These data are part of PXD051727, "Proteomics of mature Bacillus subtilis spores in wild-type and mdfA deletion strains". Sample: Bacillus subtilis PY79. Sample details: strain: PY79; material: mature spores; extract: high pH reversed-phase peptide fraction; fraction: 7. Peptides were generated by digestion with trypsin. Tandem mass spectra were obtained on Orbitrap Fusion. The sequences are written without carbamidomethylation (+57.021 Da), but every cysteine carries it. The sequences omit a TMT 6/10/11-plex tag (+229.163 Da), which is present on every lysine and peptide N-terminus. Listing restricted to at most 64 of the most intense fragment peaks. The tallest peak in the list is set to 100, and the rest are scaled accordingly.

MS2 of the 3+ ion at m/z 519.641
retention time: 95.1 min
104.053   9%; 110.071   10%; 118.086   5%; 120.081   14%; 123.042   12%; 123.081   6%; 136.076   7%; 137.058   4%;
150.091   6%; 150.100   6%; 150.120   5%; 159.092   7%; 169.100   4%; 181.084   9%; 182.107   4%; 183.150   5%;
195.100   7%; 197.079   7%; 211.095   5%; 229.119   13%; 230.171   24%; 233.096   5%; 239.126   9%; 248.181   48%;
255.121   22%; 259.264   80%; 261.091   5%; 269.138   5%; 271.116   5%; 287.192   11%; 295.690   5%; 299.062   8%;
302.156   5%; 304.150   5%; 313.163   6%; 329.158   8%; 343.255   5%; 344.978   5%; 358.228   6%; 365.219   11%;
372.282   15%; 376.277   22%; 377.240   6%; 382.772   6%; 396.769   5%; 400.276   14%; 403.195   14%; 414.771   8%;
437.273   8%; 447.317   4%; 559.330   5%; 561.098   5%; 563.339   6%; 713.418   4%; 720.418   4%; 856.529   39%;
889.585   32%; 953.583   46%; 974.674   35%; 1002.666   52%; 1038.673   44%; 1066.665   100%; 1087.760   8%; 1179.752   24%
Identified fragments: y1+ (118.086), b5+ (856.529), b6+ (953.583), b7+ (1066.665), b8+ (1179.752), b10++ (720.418), y2-H2O+ (229.119), b6-CH4SO+ (889.585), b7-CH4SO+ (1002.666), a7+ (1038.673), imm. M (104.053), tag ion (230.171)
Match: RPM[Oxidation]ILPIIMEV 0.90
PTMs: oxidation on M3
Formula: C68[13C]4H126N15[15N]O17S2
Explained intensity: 42%
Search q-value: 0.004
Taxon: Bacillus subtilis
Measured neutral mass: 1555.901 Da
Order not fixed by the main ion series: R1-L5, M9-E10